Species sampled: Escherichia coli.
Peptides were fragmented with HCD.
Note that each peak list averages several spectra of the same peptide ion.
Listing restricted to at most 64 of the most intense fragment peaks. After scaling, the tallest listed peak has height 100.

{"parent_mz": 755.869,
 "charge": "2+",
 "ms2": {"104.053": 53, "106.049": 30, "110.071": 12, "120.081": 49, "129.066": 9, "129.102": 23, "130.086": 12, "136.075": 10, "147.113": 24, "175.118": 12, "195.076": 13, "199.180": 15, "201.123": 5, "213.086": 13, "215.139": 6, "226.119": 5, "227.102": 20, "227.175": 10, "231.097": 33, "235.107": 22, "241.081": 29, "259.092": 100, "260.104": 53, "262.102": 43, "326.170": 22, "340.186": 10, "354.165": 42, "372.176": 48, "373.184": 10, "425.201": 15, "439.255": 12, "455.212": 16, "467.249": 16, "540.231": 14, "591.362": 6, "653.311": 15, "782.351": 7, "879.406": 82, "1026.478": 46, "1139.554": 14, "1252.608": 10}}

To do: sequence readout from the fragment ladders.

From precursor m/z 755.869 and charge 2+, the neutral mass comes to 1509.723 Da.

The y series goes from the C-terminus, and its starting value is water plus a proton (19.018):
y1 147.113: +128.095 = K
y3 425.201: +278.088 = tentatively D + Y, or M + M(+15.99), order unknown
y4 540.231: +115.030 = D
y5 653.311: +113.080 = L/I
y6 782.351: +129.040 = E
y7 879.406: +97.055 = P
y8 1026.478: +147.072 = F
y9 1139.554: +113.076 = L/I
Gap from the last y ion to MH+: 371.18 = a stretch of undetermined residues

b ions read from the N-terminal end; the starting point is a proton (1.007):
b2 259.092: +258.085 = a gap consistent with E + E
b3 372.176: +113.084 = L/I

Reading, N- to C-terminus: <258.085>LLFPELD<278.088>K (unresolved stretches are given as masses). L = Leu or Ile.

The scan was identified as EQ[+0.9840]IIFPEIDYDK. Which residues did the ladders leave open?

258.085: EQ[+0.9840], 258.085 by calculation
278.088: YD, 278.090 by calculation
Peptide mass: 1509.724 Da (calculated).

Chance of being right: 99%
Peak annotations: F immonium (120.081), y1-H2O (129.102), y1-NH3 (130.086), Y immonium (136.075), y1 (147.113), int. II-CO (199.180), int. PE (227.102), int. II (227.175), a2 (231.097), b2-H2O (241.081), b2 (259.092), int. PEI (340.186), b3-H2O (354.165), b3 (372.176), b3 13C (373.184), y3 (425.201), int. PEID (455.212), b4-H2O (467.249), y4 (540.231), y5 (653.311), y6 (782.351), y7 (879.406), y8 (1026.478), y9 (1139.554)